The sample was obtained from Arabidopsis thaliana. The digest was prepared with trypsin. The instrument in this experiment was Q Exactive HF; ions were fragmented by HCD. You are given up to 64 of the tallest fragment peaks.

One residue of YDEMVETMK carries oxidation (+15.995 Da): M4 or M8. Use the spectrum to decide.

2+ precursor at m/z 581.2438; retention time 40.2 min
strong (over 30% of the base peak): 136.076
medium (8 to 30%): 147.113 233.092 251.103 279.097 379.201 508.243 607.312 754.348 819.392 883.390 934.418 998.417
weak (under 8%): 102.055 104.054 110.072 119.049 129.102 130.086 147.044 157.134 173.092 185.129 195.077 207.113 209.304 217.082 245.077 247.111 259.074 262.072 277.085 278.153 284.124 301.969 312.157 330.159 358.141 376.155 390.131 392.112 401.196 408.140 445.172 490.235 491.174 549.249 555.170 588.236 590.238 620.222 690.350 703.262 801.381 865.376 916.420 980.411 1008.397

Position of the modification: M4. Written out: YDEM[Oxidation]VETMK. Ion evidence (y3 at 379.201, y4 at 508.243 and y5 at 607.312) fits M4, not M8.

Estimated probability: 0.99
Assigned peaks: 102.055 [immonium E] | 104.054 [immonium M] | 129.102 [y1-H2O] | 130.086 [y1-NH3] | 136.076 [immonium Y] | 147.113 [y1] | 217.082 [int DE-CO] | 245.077 [int DE] | 247.111 [int M[Oxidation]V] | 251.103 [a2] | 259.074 [int EM[Oxidation]-H2O] | 277.085 [int EM[Oxidation]] | 278.153 [y2] | 279.097 [b2] | 358.141 [int EM[Oxidation]V-H2O] | 376.155 [int EM[Oxidation]V] | 379.201 [y3] | 390.131 [b3-H2O] | 392.112 [int DEM[Oxidation]] | 408.140 [b3] | 490.235 [y4-H2O] | 491.174 [b4-CH4SO] | 508.243 [y4] | 555.170 [b4] | 607.312 [y5] | 690.350 [y6-CH4SO] | 754.348 [y6] | 819.392 [y7-CH4SO] | 865.376 [y7-H2O] | 883.390 [y7] | 934.418 [y8-CH4SO] | 980.411 [y8-H2O] | 998.417 [y8]